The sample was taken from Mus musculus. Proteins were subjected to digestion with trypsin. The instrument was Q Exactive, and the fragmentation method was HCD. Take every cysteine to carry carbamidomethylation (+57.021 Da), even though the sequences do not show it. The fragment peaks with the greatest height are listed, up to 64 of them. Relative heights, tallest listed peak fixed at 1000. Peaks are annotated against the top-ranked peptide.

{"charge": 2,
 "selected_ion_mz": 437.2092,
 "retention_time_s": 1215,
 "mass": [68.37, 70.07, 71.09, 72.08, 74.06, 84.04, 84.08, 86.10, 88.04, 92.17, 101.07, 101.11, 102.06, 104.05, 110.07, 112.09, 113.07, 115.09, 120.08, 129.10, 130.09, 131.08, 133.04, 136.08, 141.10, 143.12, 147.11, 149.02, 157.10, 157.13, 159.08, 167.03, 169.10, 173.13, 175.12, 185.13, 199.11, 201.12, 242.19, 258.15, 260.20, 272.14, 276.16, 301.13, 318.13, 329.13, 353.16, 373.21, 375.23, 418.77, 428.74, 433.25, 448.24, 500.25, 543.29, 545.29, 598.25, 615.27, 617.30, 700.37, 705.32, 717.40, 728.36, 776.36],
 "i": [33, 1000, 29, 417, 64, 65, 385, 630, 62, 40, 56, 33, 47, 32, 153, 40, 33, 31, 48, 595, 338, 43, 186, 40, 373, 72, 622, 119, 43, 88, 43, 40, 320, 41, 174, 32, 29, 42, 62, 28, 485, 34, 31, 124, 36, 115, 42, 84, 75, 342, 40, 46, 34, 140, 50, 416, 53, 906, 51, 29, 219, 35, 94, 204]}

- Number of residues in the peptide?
  It has 7 residues.

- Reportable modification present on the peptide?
  None to report.

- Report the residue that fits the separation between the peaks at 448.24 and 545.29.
  A difference of 97.05 is observed; it matches proline (P), residue mass 97.05.

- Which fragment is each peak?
  175.12	y1
448.24	y3
545.29	y4
705.32	y5
353.16	y5++
776.36	y6
169.10	b2
329.13	b3
318.13	y2-NH3
141.10	a2
301.13	a3
70.07	immonium P
86.10	immonium L/I
112.09	immonium R-NH3
133.04	immonium C(cam)

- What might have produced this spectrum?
  PACPLCR
Confidence in the match: 95%

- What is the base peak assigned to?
  The ion at m/z 70.07 is immonium P, corresponding to the immonium ion of proline.

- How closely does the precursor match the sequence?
  By calculation the m/z is 437.2071, which means an error of +4.8 ppm.

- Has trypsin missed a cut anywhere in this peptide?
  Count: 0.

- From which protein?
  Protein piccolo (Pclo, Q9QYX7), residues 995 to 1001; the same sequence is also encoded elsewhere (other genes: 1).